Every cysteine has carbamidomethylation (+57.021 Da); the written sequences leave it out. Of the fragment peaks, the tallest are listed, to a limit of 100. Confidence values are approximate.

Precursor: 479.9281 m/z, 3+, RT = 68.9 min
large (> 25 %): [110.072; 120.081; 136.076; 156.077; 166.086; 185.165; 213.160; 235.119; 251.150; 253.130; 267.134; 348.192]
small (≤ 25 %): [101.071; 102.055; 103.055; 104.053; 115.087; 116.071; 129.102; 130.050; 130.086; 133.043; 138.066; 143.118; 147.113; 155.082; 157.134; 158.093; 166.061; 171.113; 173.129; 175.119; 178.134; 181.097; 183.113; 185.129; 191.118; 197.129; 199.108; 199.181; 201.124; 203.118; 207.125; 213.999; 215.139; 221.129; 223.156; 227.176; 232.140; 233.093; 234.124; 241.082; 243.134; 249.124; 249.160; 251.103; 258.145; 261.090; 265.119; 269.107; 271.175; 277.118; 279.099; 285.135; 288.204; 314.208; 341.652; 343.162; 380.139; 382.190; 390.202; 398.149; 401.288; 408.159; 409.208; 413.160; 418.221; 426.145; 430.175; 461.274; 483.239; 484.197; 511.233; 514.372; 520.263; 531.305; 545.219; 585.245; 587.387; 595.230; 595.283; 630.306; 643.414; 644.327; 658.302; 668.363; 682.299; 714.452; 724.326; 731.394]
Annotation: y1+ +R = 175.119, y2+ +L = 288.204, y3+ +L = 401.288, y4+ +L = 514.372, y5+ +E = 643.414, y6+ +A = 714.452, b2+ +HI = 251.150, b5+ +SQE = 595.283, b6+ +E = 724.326, y1-NH3+ = 158.093, y2-NH3+ = 271.175, a2+ = 223.156, immonium Q = 101.071, immonium E = 102.055, immonium H = 110.072
Top hit: HISQEEAELLLR
Chance of being right: 90%
Mods: none; Elemental formula: C62H104N18O21; Precursor mass error: +0.1 ppm; Intensity explained: 16%; Bonds covered: 8 of 11; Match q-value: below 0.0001

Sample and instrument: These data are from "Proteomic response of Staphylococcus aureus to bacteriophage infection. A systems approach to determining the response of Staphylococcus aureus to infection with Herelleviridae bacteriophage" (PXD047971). The sample material stems from Staphylococcus aureus. Sample conditions: strain: SA191REV (sequence type 239); material: cells; medium: LB. Digestion enzyme: trypsin. Spectra were acquired on Q Exactive HF.